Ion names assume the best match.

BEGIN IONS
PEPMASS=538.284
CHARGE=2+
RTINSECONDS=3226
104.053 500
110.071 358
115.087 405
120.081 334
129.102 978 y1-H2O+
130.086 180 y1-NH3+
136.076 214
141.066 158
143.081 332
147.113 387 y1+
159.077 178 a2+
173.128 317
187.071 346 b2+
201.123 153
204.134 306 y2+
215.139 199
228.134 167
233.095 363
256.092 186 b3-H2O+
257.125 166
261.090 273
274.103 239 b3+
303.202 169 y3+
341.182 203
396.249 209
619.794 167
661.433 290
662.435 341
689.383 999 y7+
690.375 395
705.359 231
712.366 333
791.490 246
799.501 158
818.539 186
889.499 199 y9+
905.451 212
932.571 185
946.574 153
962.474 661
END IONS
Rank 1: ADSIGSIEVGK (prob. 0.99)
Modifications: none
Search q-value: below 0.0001
Species: Bacteroides intestinalis
Measured neutral mass: 1074.553 Da

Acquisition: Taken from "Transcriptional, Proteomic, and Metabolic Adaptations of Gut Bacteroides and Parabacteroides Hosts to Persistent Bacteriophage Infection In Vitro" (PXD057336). Digested with trypsin. Measured on Orbitrap Exploris 480 (HCD).